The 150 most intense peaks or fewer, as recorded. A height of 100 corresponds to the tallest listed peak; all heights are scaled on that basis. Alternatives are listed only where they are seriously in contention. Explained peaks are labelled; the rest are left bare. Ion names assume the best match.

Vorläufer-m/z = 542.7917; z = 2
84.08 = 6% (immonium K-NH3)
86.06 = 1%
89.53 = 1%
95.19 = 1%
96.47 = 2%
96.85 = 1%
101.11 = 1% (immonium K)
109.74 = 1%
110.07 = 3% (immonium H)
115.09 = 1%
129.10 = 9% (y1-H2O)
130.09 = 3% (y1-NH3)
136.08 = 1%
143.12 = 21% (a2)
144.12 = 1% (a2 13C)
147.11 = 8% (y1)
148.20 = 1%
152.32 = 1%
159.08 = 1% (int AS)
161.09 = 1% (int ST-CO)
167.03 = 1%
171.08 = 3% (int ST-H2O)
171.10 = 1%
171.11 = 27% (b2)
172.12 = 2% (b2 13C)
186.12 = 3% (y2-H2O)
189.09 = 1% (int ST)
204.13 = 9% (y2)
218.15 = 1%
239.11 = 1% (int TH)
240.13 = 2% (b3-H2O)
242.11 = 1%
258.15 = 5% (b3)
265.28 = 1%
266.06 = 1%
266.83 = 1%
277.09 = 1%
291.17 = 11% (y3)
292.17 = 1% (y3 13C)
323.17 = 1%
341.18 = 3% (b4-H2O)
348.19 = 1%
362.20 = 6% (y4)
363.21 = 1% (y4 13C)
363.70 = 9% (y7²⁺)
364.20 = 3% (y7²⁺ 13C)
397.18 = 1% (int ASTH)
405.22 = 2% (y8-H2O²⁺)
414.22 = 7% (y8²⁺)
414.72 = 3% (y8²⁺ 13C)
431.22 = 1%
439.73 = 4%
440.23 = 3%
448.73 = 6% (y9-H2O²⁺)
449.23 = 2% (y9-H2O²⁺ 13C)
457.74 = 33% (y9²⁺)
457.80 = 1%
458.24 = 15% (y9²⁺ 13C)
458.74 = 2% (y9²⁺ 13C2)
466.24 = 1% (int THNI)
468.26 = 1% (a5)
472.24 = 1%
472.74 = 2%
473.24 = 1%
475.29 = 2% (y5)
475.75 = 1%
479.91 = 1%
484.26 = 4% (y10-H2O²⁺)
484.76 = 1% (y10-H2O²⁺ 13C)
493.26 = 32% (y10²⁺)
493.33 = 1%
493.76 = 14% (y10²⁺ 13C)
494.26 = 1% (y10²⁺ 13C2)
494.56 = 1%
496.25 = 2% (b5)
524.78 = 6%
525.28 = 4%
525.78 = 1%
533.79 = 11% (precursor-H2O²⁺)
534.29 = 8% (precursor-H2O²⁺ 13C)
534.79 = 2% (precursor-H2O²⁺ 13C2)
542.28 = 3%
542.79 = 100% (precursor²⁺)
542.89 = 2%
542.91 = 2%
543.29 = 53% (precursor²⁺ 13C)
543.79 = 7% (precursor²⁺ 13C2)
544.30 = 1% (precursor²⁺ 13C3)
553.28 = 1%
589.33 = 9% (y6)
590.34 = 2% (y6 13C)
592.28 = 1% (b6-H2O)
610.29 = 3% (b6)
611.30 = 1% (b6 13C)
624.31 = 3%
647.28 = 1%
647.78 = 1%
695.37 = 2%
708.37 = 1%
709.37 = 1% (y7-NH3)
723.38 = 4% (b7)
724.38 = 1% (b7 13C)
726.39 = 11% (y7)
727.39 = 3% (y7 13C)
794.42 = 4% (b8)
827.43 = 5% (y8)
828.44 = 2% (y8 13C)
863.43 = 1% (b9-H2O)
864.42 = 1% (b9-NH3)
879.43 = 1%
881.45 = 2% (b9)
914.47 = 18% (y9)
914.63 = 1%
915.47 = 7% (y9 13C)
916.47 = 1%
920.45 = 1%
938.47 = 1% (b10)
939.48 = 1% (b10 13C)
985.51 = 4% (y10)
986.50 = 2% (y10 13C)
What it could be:
* VASTHNIASGK	99%
Error: +1.5 ppm
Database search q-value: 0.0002
Stretches of unproven order: none

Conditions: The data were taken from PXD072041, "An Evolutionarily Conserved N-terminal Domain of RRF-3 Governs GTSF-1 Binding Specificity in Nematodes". The study covers Caenorhabditis briggsae and Pristionchus pacificus. Experimental condition: material: whole animals (gravid adults); genotype: wild type; treatment: IgG control (rabbit IgG); time: adult; extract: immunoprecipitation. enzyme=trypsin. Mass spectrometer Q Exactive Plus, fragmentation HCD.